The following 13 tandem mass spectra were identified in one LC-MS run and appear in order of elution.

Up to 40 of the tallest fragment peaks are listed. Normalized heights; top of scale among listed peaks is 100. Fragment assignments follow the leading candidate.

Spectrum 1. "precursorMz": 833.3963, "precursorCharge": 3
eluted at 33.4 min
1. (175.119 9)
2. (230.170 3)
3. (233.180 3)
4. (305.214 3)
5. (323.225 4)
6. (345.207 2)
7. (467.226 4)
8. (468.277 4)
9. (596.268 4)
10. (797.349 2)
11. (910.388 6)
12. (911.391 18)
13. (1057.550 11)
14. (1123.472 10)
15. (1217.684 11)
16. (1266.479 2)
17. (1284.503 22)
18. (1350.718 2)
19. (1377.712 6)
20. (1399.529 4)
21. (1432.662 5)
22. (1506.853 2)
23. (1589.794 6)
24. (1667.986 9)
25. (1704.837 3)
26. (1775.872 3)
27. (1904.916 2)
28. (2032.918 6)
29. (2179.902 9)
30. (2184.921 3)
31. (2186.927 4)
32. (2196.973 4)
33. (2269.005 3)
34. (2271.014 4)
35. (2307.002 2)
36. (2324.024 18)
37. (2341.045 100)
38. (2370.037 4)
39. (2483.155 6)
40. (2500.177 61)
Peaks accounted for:
m/z 175.119: y1
m/z 467.226: y3
m/z 596.268: y4
m/z 910.388: y7
m/z 468.277: b1
m/z 305.214: whole tag
Match: (+304.21)-YSNK(+304.21)DC(+57.02)PDNAEEYER
P(correct): 90%

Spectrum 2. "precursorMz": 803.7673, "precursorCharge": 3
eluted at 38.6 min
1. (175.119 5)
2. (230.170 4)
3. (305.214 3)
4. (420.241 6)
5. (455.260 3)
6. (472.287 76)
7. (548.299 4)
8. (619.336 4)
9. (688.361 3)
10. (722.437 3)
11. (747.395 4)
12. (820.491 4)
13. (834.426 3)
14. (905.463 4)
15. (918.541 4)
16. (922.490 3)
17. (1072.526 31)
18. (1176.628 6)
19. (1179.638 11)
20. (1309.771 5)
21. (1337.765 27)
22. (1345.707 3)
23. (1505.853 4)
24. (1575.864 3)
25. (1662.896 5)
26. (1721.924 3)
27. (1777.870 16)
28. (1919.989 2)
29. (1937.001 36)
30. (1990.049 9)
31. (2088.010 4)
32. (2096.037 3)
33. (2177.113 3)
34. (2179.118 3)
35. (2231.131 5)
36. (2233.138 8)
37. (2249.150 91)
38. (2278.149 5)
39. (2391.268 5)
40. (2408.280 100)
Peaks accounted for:
m/z 175.119: y1
m/z 472.287: y4
m/z 688.361: y6
m/z 1072.526: y10
m/z 1575.864: y12
m/z 1662.896: y13
m/z 1990.049: y17
m/z 420.241: b1
m/z 548.299: b3
m/z 619.336: b4
m/z 747.395: b5
m/z 834.426: b6
m/z 905.463: b7
m/z 1337.765: b8
m/z 1505.853: b10
m/z 1721.924: b12
m/z 455.260: y4-NH3
m/z 922.490: y15-H2O 2+
m/z 1919.989: b14-H2O
m/z 1309.771: a8
m/z 305.214: whole tag
Match: (+304.21)-DGAAQSAK(+304.21)PASETDPLSR
P(correct): 99%

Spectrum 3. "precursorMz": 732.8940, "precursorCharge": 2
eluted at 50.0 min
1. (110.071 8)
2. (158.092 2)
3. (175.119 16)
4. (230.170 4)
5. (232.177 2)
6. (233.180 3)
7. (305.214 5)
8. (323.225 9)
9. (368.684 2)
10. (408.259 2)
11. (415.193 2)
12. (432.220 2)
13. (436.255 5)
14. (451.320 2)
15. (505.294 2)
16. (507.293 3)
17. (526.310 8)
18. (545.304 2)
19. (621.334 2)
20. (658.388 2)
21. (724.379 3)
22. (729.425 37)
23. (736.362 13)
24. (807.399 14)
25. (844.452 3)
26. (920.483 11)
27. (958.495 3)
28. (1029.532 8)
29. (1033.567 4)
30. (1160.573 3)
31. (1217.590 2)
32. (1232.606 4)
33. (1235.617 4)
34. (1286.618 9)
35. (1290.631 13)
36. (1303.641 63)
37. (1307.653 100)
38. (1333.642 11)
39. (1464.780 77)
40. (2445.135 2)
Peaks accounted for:
m/z 175.119: y1
m/z 432.220: y3
m/z 545.304: y4
m/z 658.388: y5
m/z 729.425: y6
m/z 844.452: y7
m/z 958.495: y8
m/z 1029.532: y9
m/z 436.255: b1
m/z 507.293: b2
m/z 621.334: b3
m/z 736.362: b4
m/z 807.399: b5
m/z 920.483: b6
m/z 1033.567: b7
m/z 158.092: y1-NH3
m/z 415.193: y3-NH3
m/z 408.259: a1
m/z 724.379: prec-NH3 2+
m/z 1464.780: prec
m/z 305.214: whole tag
Match: (+304.21)-MANDAILQER
P(correct): 99%

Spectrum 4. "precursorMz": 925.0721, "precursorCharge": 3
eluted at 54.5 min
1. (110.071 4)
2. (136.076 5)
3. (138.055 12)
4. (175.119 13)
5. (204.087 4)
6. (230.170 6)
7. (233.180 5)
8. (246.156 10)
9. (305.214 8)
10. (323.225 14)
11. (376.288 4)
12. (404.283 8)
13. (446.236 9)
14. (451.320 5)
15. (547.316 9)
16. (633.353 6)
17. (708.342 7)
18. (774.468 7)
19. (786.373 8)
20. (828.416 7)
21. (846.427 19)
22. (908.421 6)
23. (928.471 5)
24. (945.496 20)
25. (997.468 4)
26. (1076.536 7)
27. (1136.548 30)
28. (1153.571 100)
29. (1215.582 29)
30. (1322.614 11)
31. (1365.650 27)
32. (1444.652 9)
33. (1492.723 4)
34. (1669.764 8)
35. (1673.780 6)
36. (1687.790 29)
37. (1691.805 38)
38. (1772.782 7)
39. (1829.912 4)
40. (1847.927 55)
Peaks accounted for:
m/z 175.119: y1
m/z 246.156: y2
m/z 446.236: y4
m/z 786.373: y7
m/z 1153.571: y11
m/z 1365.650: y13
m/z 1772.782: y16
m/z 1136.548: y11-NH3
m/z 136.076: imm Y
Match: (+42.01)-MEPSGSEQLYEDPDPGGRPQDAEAR
P(correct): 90%

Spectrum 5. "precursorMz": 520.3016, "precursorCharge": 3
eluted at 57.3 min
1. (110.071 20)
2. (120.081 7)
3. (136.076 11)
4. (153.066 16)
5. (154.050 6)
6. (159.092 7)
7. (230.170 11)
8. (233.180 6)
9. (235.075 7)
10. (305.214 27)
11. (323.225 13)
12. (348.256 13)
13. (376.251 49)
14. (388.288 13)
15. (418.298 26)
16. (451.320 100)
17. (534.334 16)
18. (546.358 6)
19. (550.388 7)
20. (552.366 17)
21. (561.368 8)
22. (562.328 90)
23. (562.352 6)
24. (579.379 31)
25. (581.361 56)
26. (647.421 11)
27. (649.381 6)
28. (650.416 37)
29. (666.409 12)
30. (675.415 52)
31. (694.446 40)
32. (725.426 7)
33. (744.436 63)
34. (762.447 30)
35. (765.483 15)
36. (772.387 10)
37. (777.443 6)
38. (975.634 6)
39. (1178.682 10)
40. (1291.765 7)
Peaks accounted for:
m/z 451.320: y1
m/z 579.379: y2
m/z 650.416: y3
m/z 376.251: b1
m/z 562.328: b2
m/z 675.415: b3
m/z 762.447: b4
m/z 561.368: y2-H2O
m/z 562.352: y2-NH3
m/z 744.436: b4-H2O
m/z 348.256: a1
m/z 534.334: a2
m/z 647.421: a3
m/z 235.075: internal-SM(+15.99)
m/z 159.092: imm W
m/z 305.214: whole tag
Match: (+304.21)-AWLSM(+15.99)AQK(+304.21)
P(correct): 99%

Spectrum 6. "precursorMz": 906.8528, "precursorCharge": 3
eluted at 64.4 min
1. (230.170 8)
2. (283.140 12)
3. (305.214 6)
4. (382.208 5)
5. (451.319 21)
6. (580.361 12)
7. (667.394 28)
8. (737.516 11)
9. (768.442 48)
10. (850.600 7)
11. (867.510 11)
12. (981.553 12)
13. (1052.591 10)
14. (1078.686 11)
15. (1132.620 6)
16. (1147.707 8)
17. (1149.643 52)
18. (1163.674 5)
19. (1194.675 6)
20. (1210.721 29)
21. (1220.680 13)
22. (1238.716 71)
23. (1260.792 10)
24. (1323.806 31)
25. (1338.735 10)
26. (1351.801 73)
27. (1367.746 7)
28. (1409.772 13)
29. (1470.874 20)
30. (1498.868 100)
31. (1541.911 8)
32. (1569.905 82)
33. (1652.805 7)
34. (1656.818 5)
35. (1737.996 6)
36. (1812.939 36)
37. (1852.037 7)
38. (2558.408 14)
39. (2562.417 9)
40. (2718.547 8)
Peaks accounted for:
m/z 451.319: y1
m/z 580.361: y2
m/z 667.394: y3
m/z 768.442: y4
m/z 867.510: y5
m/z 981.553: y6
m/z 1052.591: y7
m/z 1149.643: y8
m/z 1220.680: y9
m/z 1367.746: y10
m/z 737.516: b1
m/z 850.600: b2
m/z 1078.686: b5
m/z 1238.716: b6
m/z 1351.801: b7
m/z 1498.868: b8
m/z 1569.905: b9
m/z 1737.996: b11
m/z 1852.037: b12
m/z 1132.620: y8-NH3
m/z 1210.721: a6
m/z 1323.806: a7
m/z 1470.874: a8
m/z 1541.911: a9
m/z 2718.547: prec
m/z 283.140: internal-PAN
m/z 382.208: internal-PANV
m/z 305.214: whole tag
Match: (+304.21)-K(+304.21)LGGNC(+57.02)IFAPANVTSEK(+304.21)
P(correct): 99%

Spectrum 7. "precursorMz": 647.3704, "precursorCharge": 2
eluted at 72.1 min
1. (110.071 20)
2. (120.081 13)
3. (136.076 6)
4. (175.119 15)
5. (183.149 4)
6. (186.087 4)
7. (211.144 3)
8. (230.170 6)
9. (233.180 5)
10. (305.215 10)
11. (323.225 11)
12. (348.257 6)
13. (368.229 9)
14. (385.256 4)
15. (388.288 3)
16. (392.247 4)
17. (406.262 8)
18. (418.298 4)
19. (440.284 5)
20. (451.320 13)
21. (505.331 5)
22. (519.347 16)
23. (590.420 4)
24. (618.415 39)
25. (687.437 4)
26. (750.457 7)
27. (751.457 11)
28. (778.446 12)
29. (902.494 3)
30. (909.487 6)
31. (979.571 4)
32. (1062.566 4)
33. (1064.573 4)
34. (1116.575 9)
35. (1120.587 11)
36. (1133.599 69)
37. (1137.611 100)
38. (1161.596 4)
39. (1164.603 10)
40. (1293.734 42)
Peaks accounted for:
m/z 175.119: y1
m/z 385.256: y3
m/z 902.494: y7
m/z 392.247: b1
m/z 505.331: b2
m/z 618.415: b3
m/z 778.446: b4
m/z 909.487: b5
m/z 368.229: y3-NH3
m/z 590.420: a3
m/z 1293.734: prec
m/z 305.215: whole tag
Match: (+304.21)-SLLC(+57.02)MPIR
P(correct): 99%

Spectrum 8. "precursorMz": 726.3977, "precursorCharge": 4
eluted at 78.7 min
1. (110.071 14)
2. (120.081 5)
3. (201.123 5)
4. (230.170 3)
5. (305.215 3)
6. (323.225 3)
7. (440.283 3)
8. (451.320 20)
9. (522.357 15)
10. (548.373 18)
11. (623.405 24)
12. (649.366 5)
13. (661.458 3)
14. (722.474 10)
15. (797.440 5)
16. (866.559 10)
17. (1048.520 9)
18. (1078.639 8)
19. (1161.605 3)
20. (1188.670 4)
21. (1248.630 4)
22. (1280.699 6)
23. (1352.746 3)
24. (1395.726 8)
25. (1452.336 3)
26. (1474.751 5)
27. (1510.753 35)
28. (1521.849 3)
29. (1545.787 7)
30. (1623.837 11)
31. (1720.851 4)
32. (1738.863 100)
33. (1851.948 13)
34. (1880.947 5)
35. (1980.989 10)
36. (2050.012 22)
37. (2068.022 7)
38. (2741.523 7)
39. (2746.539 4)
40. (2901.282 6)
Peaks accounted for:
m/z 451.320: y1
m/z 522.357: y2
m/z 623.405: y3
m/z 722.474: y4
m/z 866.559: b2
m/z 1078.639: b4
m/z 1280.699: b6
m/z 1395.726: b7
m/z 1510.753: b8
m/z 1623.837: b9
m/z 1738.863: b10
m/z 1851.948: b11
m/z 1980.989: b12
m/z 2068.022: b13
m/z 1720.851: b10-H2O
m/z 2050.012: b13-H2O
m/z 201.123: internal-SL
m/z 305.215: whole tag
Match: (+304.21)-EK(+304.21)PDSDDDLDIESLVTAK(+304.21)
P(correct): 99%

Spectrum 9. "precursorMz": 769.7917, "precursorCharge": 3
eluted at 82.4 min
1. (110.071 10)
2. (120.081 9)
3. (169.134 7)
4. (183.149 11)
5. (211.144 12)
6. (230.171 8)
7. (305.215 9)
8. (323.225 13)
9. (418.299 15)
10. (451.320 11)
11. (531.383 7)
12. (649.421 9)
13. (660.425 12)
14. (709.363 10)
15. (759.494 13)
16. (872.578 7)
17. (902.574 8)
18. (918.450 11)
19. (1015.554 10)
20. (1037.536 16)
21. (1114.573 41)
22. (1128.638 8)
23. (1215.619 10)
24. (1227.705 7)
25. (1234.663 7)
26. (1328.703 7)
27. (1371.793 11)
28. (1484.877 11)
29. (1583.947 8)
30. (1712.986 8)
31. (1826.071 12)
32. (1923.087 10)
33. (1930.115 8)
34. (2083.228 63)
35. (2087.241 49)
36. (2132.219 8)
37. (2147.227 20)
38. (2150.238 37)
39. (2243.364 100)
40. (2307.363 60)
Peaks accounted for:
m/z 451.320: y1
m/z 649.421: y3
m/z 902.574: y5
m/z 418.299: b1
m/z 531.383: b2
m/z 660.425: b3
m/z 759.494: b4
m/z 872.578: b5
m/z 1371.793: y10-CH4SO
m/z 1484.877: y11-CH4SO
m/z 1583.947: y12-CH4SO
m/z 1712.986: y13-CH4SO
m/z 1826.071: y14-CH4SO
m/z 2307.363: prec
m/z 305.215: whole tag
Match: (+304.21)-LLEVLSGEM(+15.99)LPRPTK(+304.21)
P(correct): 90%

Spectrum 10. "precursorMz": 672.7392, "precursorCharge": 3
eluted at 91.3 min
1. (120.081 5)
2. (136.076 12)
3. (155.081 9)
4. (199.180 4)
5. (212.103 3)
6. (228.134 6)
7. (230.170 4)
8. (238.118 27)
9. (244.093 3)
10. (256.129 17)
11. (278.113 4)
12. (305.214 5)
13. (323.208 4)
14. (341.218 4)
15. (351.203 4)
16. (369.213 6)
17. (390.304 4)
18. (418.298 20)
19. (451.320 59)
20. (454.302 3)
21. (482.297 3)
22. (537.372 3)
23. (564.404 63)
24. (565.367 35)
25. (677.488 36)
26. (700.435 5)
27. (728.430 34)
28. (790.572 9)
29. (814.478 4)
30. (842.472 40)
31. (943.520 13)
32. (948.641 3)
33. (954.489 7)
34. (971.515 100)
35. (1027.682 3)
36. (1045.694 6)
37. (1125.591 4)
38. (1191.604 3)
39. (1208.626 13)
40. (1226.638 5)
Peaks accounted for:
m/z 451.320: y1
m/z 564.404: y2
m/z 677.488: y3
m/z 790.572: y4
m/z 948.641: y6
m/z 1045.694: y7
m/z 418.298: b1
m/z 565.367: b2
m/z 728.430: b3
m/z 842.472: b4
m/z 971.515: b5
m/z 1125.591: b7
m/z 1226.638: b8
m/z 1027.682: y7-H2O
m/z 954.489: b5-NH3
m/z 1208.626: b8-H2O
m/z 390.304: a1
m/z 537.372: a2
m/z 700.435: a3
m/z 814.478: a4
m/z 943.520: a5
m/z 155.081: internal-PG
m/z 238.118: internal-PGT-H2O
m/z 244.093: internal-NE
m/z 256.129: internal-PGT
m/z 278.113: internal-YN
m/z 369.213: internal-PGTL
m/z 482.297: internal-PGTLL
m/z 120.081: imm F
m/z 136.076: imm Y
m/z 305.214: whole tag
Match: (+304.21)-LFYNEPGTLLIK(+304.21)
P(correct): 99%

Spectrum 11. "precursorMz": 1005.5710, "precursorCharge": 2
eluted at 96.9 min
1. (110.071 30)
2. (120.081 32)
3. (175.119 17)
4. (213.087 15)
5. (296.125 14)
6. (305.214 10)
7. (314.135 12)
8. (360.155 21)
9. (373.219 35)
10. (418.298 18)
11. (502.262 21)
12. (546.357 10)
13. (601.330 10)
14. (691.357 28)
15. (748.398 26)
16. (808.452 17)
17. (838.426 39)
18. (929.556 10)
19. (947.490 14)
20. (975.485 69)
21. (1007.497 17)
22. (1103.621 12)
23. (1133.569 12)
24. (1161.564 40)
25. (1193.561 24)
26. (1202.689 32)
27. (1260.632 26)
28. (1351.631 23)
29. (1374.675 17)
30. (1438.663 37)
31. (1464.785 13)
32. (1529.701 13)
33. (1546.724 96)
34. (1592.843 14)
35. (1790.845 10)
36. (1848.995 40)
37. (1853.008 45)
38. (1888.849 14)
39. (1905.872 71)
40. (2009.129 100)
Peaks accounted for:
m/z 175.119: y1
m/z 929.556: y8
m/z 1103.621: y10
m/z 1202.689: y11
m/z 1464.785: y13
m/z 1592.843: y14
m/z 418.298: b1
m/z 546.357: b2
m/z 808.452: b4
m/z 120.081: imm F
m/z 305.214: whole tag
Match: (+304.21)-LQFDVSSPNGILLFR
P(correct): 90%
Likely also present: (+304.21)-VGDDFHWVNGDPFDPDTFTISGTGEC(+57.02)VFVEPTR, charge 4, m/z 1005.22; its peaks: y3 373.219, y4 502.262, y5 601.330, b4 691.357, y6 748.398, b5 838.426, b6 975.485, y8 1007.497, b7 1161.564, y10 1193.561, b8 1260.632, y12 1351.631, b9 1374.675, y13 1438.663, b11 1546.724, b13 1790.845, b14 1905.872

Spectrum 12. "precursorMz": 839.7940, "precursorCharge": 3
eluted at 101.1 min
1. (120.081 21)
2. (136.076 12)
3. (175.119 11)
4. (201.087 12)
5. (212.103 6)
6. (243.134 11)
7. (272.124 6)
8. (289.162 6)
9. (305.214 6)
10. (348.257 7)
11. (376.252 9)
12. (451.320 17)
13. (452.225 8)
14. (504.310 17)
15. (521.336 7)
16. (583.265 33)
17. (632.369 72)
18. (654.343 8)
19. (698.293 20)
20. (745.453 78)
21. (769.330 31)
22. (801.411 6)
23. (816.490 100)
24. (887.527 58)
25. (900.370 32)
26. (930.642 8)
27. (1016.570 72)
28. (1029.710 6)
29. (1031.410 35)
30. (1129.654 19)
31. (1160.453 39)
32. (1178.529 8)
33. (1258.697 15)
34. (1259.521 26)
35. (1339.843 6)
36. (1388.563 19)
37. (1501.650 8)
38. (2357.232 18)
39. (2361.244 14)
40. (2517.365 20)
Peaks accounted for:
m/z 175.119: y1
m/z 930.642: y5
m/z 1029.710: y6
m/z 1339.843: y8
m/z 654.343: b3
m/z 801.411: b4
m/z 1178.529: b7
m/z 2517.365: prec
m/z 120.081: imm F
m/z 136.076: imm Y
m/z 305.214: whole tag
Match: (+304.21)-SFDFFDDYFVLLK(+304.21)PR
P(correct): 90%
Likely also present: (+304.21)-AQQLAAELEVEMMADMYNR, charge 3, m/z 839.74; its peaks: y2 289.162, y3 452.225, b2 504.310, y4 583.265, b3 632.369, y5 698.293, b4 745.453, y6 769.330, b5 816.490, b6 887.527, y7 900.370, b7 1016.570, y8 1031.410, b8 1129.654, y9 1160.453, b9 1258.697, y10 1259.521, y11 1388.563, y12 1501.650

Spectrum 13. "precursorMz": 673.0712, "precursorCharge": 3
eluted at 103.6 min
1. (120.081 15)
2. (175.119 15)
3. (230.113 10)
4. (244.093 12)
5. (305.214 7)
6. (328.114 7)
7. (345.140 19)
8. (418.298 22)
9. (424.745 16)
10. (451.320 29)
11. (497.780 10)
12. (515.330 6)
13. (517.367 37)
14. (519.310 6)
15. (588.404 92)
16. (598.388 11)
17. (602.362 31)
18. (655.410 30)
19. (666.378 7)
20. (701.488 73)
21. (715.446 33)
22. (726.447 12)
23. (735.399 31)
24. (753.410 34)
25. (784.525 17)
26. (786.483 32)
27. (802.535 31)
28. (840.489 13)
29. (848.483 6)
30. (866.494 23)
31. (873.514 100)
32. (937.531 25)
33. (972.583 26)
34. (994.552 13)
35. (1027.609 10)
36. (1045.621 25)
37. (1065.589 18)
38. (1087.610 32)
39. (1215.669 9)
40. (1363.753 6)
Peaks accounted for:
m/z 175.119: y1
m/z 515.330: y4
m/z 602.362: y5
m/z 715.446: y6
m/z 786.483: y7
m/z 873.514: y8
m/z 972.583: y9
m/z 1087.610: y10
m/z 1215.669: y11
m/z 418.298: b1
m/z 517.367: b2
m/z 588.404: b3
m/z 701.488: b4
m/z 802.535: b5
m/z 1045.621: b7
m/z 784.525: b5-H2O
m/z 1027.609: b7-H2O
m/z 230.113: internal-TQ
m/z 244.093: internal-QD
m/z 345.140: internal-TQD
m/z 305.214: whole tag
Match: (+304.21)-LVALTQDVSAISNLIR
P(correct): 99%

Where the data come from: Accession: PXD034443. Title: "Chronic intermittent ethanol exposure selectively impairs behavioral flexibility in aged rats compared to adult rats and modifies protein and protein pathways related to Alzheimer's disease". Sample: Rattus norvegicus. Recorded for this sample: material: hippocampus; time: aged (70 weeks old at start); tmt mix: ethanol gavage and water gavage rats; fraction: 18. Protease: trypsin. The mass spectrometer was Q Exactive HF.